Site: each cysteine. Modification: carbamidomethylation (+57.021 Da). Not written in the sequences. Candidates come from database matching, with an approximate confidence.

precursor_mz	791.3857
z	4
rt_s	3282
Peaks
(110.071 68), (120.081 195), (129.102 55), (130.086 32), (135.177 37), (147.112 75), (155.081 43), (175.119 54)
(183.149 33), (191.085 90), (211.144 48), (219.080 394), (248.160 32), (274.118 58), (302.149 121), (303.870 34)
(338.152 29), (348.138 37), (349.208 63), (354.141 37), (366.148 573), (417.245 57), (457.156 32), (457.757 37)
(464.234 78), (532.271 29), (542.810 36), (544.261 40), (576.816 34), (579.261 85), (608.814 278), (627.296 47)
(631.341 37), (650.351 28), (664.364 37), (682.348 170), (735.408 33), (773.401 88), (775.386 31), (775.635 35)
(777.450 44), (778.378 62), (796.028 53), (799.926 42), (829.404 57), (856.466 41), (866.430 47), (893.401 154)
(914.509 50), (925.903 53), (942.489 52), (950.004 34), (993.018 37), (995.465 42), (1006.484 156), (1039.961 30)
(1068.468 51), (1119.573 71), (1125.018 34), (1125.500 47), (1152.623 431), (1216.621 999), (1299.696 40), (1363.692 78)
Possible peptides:
  RLRPEEM[+15.9949]FETWEDDLN[+0.9840]GIHIVAFAEK | 75%
  RLRPEEMFETW[+15.9949]EDDLN[+0.9840]GIHIVAFAEK | 10%
Protein: Calsequestrin-2 (CASQ2, O14958)
Measured neutral mass: 3161.514 Da
Fragment ions, taking the likeliest candidate:
147.112 y1
664.364 y6
777.450 y7
914.509 y8
457.757 y8 2+
542.810 y10 2+
175.119 b4 3+
579.261 b13 3+
925.903 b14 2+
1039.961 b16 2+
1068.468 b17 2+
1125.018 b18 2+
796.028 b19 3+
129.102 y1-H2O
130.086 y1-NH3
775.386 parent-CH4SO 4+
110.071 Imm-H
120.081 Imm-F
775.635 parent-CH4SO 4+ iso1

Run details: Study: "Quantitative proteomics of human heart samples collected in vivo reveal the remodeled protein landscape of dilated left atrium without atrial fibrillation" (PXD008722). This sample is of Homo sapiens origin. Conditions of this sample: material: right atrium biopsy; clinical group: mitral valve regurgitation; fraction: 12. Proteins were cut into peptides with trypsin. Spectra were acquired by HCD fragmentation; the instrument was Q Exactive.